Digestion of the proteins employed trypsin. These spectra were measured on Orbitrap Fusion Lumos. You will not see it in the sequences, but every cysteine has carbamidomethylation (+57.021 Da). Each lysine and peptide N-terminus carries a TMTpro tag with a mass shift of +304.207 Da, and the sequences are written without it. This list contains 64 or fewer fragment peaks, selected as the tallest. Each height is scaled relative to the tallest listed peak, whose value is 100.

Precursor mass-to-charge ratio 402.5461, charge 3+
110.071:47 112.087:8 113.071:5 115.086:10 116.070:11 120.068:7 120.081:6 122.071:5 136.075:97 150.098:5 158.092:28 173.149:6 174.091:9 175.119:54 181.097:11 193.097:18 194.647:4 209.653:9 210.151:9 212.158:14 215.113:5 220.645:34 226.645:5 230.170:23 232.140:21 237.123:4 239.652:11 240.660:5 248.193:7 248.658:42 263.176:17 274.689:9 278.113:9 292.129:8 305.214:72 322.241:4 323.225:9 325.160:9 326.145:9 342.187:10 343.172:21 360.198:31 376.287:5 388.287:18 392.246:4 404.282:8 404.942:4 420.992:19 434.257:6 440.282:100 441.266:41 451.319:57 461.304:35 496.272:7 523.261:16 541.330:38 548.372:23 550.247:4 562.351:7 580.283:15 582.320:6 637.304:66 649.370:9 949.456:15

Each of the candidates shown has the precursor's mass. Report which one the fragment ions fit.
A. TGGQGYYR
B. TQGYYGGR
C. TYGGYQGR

Best fit: C

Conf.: firm, 99%
Annotated peaks: 136.075 (immonium Y), 305.214 (whole tag), 637.304 (y6), 175.119 (y1), 541.330 (a2), 360.198 (y3), 158.092 (y1-17), 232.140 (y2), 343.172 (y3-17), 523.261 (y4), 580.283 (y5), 342.187 (y3-18), 278.113 (YGG internal), 112.087 (immonium R-17), 215.113 (y2-17)